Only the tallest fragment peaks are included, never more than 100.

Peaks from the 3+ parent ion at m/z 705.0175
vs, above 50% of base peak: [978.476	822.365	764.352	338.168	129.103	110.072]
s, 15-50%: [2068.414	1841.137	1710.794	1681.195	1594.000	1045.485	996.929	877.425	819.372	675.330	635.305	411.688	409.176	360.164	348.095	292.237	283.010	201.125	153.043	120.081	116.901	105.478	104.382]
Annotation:
129.103	y1-H2O
338.168	b6^2+
764.352	y7
822.365	b7
978.476	y9
675.330	b6
635.305	y6
877.425	y8
411.688	b7^2+
Proposed sequence: RGISNM[Oxidation]M[Oxidation]LSLTIENSEGTK (confidence 0.90)
PTMs: oxidation on M6 and oxidation on M7; Calculated mass: 2112.0191 Da; Precursor error: +5.5 ppm; Cleavages seen: 6 of 18; From protein: Proline dehydrogenase, mitochondrial (PUT1, P09368); Taxon: Saccharomyces cerevisiae; Neutral mass: 2112.031 Da; Stretches of unproven order: R1-M6, L8-L10, N14-K19

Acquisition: The sample under study is from Saccharomyces cerevisiae. Recorded for this sample: material: mitochondria; genotype: fmp40 deletion; method: Orbitrap Exploris 480, DDA positive mode. Digestion enzyme: trypsin. Fragmentation was carried out by HCD.